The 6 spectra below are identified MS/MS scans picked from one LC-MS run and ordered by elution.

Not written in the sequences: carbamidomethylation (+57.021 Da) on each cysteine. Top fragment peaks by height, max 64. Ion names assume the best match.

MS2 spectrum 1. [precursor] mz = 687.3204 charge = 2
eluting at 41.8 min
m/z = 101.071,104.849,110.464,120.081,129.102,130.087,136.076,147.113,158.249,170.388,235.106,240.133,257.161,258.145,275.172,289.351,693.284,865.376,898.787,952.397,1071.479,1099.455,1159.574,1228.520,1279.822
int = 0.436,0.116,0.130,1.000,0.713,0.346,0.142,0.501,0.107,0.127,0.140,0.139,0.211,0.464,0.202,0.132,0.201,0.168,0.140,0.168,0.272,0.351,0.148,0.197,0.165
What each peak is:
101.07 → Q immonium
120.08 → F immonium
129.10 → y1-H2O
130.09 → y1-NH3
136.08 → Y immonium
147.11 → y1
235.11 → int. SF
257.16 → y2-H2O
258.15 → y2-NH3
275.17 → y2
693.28 → b5
865.38 → b7
952.40 → b8
1071.48 → a9
1099.46 → b9
Assignment: YEREDTASFQK (secure)
Molecular formula: C59H88N16O22
Monoisotopic mass: 1372.6259 Da
Mass error: +0.2 ppm
Protein match: Mitochondrial RNA binding complex 1 subunit (LtaPh_3327400, A0A640KWS6)
Protein positions: 609-619
Observed mass: 1372.626 Da

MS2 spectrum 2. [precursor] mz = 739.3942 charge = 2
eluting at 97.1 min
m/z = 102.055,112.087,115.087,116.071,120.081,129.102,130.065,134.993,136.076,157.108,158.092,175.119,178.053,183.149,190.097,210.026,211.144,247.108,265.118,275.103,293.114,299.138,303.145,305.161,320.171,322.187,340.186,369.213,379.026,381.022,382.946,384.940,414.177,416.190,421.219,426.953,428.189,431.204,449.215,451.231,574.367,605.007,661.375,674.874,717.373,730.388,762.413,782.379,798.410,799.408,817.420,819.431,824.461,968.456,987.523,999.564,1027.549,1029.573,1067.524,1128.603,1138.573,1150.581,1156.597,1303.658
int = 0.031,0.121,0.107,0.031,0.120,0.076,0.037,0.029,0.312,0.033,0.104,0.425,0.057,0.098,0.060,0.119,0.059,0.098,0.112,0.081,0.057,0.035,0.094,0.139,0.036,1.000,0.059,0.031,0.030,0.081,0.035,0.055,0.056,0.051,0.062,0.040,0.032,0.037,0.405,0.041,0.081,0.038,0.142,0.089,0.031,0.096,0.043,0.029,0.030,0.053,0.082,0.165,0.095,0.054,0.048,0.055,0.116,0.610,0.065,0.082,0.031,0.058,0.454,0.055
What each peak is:
102.06 → a1
112.09 → R-NH3 immonium
120.08 → F immonium
136.08 → Y immonium
157.11 → y1-H2O
158.09 → y1-NH3
175.12 → y1
183.15 → int. PL-CO
211.14 → int. PL
265.12 → a2
275.10 → b2-H2O
293.11 → b2
305.16 → y2-NH3
320.17 → int. YR
322.19 → y2
340.19 → int. PIE
369.21 → int. PLGT
421.22 → a3
431.20 → b3-H2O
449.22 → b3
451.23 → y3
661.38 → y5
674.87 → y11++
730.39 → precursor-H2O++
762.41 → y6
799.41 → b7-H2O
817.42 → b7
819.43 → y7
999.56 → a9
1027.55 → b9
1029.57 → y9
1128.60 → a10
1156.60 → b10
1303.66 → b11
Assignment: EYRPLGTPIEFR (secure)
Molecular formula: C68H104N18O19
Monoisotopic mass: 1476.7725 Da
Mass error: +0.9 ppm
Protein match: Enoyl-CoA hydratase/isomerase domain-containing protein (LtaPh_3633800, A0A640KUU3)
Protein positions: 44-55
Observed mass: 1476.774 Da
Likely interfering peptide: KPQNQWEGVYYYSGITKR/3 at m/z 739.71, with y5 574.37, y7 824.46, b8 968.46, y8 987.52, b9 1067.52

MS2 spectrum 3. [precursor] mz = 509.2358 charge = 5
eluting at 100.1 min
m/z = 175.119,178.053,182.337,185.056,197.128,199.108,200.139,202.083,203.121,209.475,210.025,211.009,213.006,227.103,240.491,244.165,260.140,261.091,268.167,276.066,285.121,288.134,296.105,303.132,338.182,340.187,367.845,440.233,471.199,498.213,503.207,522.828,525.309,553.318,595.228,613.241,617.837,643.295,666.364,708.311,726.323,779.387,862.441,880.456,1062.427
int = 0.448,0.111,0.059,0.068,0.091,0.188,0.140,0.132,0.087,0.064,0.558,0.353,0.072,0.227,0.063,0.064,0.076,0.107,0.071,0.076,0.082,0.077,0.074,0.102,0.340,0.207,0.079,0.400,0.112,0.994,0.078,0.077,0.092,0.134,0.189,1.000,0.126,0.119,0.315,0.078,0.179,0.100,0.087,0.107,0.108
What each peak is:
175.12 → y1
261.09 → int. ME
268.17 → int. GPI
276.07 → int. DC
338.18 → y2
498.21 → y3
503.21 → b8++
595.23 → y4-H2O
613.24 → y4
643.30 → b5
708.31 → y5-H2O
726.32 → y5
1062.43 → b9
Assignment: YARDHCMAGKGPIVMELDCYR (probable)
Molecular formula: C107H168N32O32S4
Monoisotopic mass: 2541.1385 Da
Mass error: +1.6 ppm
Protein match: pyruvate dehydrogenase (acetyl-transferring) (LtaPh_1813400, A0A640KF87)
Protein positions: 259-279
Observed mass: 2541.143 Da

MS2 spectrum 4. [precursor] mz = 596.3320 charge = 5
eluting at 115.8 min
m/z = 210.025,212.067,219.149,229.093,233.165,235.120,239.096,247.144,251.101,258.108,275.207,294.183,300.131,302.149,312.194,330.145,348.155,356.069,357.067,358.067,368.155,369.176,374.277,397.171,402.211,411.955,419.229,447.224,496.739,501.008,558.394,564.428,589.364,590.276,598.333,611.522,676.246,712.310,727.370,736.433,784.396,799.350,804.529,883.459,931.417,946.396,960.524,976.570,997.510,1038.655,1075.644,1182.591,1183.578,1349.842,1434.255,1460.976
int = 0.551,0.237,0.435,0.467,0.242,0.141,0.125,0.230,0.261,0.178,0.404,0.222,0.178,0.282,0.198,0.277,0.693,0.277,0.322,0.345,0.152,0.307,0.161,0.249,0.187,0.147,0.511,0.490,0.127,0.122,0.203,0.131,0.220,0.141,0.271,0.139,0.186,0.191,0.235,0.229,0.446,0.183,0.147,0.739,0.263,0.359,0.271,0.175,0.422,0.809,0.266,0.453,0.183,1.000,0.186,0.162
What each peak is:
275.21 → y2
294.18 → int. PTL-H2O
300.13 → int. NNA
312.19 → int. PTL
330.15 → int. PSY-H2O
348.16 → int. PSY
374.28 → y3
402.21 → b4
447.22 → int. PSYV
558.39 → y5
598.33 → b6
727.37 → b7
784.40 → b8
804.53 → y7
883.46 → b9
997.51 → b10
1038.66 → y9
1182.59 → b12
1349.84 → y12
Assignment: SSARPVEGVNNAPSYVPTLPHFVALVKK (probable)
Molecular formula: C136H217N37O38
Monoisotopic mass: 2976.6185 Da
Mass error: +1.7 ppm
Protein match: Mitochondrial RNA binding complex 1 subunit (LtaPh_3327400, A0A640KWS6)
Protein positions: 686-713
Observed mass: 2976.624 Da

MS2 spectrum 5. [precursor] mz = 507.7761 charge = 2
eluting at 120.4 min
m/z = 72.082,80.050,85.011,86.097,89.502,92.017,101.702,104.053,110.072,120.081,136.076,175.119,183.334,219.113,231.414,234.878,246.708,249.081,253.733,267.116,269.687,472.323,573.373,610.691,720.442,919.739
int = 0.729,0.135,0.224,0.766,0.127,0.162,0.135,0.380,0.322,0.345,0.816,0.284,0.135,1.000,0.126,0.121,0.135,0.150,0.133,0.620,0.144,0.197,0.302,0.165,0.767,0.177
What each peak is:
86.10 → L/I immonium
104.05 → M immonium
120.08 → F immonium
136.08 → Y immonium
175.12 → y1
267.12 → a2
472.32 → y4
573.37 → y5
720.44 → y6
Assignment: YMFTALIR (secure)
Molecular formula: C48H75N11O11S
Monoisotopic mass: 1013.5368 Da
Mass error: +0.8 ppm
Protein match: Ribosomal protein S9 (LtaPh_2314400, A0A640KID9)
Protein positions: 315-322
Observed mass: 1013.538 Da

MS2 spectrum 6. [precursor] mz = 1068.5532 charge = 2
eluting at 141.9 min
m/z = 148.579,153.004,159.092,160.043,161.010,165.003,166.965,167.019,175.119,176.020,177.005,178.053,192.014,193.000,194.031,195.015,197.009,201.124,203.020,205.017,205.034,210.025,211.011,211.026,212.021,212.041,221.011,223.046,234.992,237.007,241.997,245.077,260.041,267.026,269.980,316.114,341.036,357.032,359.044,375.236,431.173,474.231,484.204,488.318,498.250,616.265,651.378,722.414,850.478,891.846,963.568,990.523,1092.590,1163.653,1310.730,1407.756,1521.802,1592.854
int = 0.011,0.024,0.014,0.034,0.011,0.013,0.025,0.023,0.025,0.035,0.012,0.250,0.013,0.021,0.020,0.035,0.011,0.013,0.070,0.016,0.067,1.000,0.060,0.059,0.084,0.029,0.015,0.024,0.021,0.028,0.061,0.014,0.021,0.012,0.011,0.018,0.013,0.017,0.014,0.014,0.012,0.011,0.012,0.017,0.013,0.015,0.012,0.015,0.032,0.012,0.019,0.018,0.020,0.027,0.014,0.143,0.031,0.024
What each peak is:
175.12 → y1
201.12 → b2
375.24 → y3
488.32 → y4
651.38 → y5
722.41 → y6
850.48 → y7
963.57 → y8
1092.59 → y9
1163.65 → y10
1310.73 → y11
1407.76 → y12
1521.80 → y13
1592.85 → y14
Assignment: ISVDEANPFAELQAYILSR (probable)
Molecular formula: C96H150N24O31
Monoisotopic mass: 2135.0899 Da
Mass error: +0.9 ppm
Protein match: Uncharacterized protein (LtaPh_3032500, A0A640KPI4)
Protein positions: 319-337
Observed mass: 2135.092 Da

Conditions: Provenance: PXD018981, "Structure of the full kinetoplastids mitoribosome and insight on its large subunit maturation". The study covers Leishmania tarentolae and Trypanosoma cruzi cruzi. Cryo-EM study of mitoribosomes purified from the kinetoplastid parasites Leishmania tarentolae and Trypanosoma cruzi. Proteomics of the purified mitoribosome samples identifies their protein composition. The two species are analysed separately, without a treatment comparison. Cleaved with trypsin. Measured on Q Exactive.